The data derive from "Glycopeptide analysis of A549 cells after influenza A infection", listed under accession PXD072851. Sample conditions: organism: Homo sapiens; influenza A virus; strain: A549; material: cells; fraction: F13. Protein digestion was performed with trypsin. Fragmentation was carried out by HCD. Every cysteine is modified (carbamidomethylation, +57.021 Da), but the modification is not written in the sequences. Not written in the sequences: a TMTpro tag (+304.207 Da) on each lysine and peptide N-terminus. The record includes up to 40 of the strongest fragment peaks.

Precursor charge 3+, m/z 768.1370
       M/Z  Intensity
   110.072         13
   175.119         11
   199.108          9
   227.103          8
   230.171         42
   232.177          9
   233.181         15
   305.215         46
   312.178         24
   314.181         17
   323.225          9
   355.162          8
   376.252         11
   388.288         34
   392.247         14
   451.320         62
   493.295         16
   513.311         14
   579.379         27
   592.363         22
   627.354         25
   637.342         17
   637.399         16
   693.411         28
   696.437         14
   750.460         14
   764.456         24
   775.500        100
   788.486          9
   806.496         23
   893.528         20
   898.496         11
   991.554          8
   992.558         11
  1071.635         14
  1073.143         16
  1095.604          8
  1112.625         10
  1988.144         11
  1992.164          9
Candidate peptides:
* STVTLSW(ox)KPVQK, very likely, 90%
Molecular formula: C87[13C]21H179N19[15N]6O28; Monoisotopic mass: 2301.3878 Da; Error: +0.6 ppm; Matched intensity: 50%; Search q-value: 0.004; Protein match: Apoptosis inhibitor 5 (API5, Q9BZZ5); Organism: Homo sapiens
Annotated peaks:
  305.215 intact tag
  392.247 b1+
  451.320 y1+
  493.295 b2+
  579.379 y2+
  592.363 b3+
  693.411 b4+
  764.456 b8++
  775.500 y4+
  788.486 b5-H2O+
  806.496 b5+
  893.528 b6+
  1095.604 b7+